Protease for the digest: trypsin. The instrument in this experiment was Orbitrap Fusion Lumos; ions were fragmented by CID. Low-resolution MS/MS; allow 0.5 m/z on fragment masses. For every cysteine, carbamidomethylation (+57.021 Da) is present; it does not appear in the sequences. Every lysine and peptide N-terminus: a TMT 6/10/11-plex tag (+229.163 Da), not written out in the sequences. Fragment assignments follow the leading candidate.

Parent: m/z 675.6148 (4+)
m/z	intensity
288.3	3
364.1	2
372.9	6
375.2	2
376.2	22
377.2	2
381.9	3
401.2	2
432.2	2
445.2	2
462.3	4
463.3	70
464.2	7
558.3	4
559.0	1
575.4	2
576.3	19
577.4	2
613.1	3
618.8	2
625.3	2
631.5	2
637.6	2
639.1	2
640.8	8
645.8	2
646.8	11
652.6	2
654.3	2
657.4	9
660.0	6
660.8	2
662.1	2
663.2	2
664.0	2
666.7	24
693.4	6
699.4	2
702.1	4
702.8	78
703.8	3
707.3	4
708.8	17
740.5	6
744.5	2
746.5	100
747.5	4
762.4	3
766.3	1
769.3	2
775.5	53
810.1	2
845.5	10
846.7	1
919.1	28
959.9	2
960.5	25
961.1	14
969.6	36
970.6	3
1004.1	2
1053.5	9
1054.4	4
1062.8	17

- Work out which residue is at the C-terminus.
  Lysine [K].

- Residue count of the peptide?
  Residue count: 19.

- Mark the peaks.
  y1 +K	376.2
y2 +S	463.3
y3 +L	576.3
y4 +W	762.4
y4(2+)	381.9
y5(2+) +T	432.2
b10(2+)	702.1
b12(2+) +TD	810.1
b14(2+) +AF	919.1
b15(2+) +T	969.6
b16(2+) +W	1062.8
y2-H2O	445.2
y3-H2O	558.3
y4-H2O	744.5
b15-H2O(2+)	960.5
b16-H2O(2+)	1053.5
b13(2+) or y5-H2O	845.5
y1 13C	377.2
y2 13C	464.2
y3 13C	577.4

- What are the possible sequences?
  1. AFIFIDESHITDAFTWLSK (firm)

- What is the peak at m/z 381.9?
  At m/z 381.9: y4(2+), corresponding to the last 4 residues (WLSK), charge 2+.

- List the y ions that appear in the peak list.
  y1, y2, y3, y4 and y5.

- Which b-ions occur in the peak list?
  b10, b12, b14, b15 and b16.

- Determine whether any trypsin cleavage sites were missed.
  Count: 0.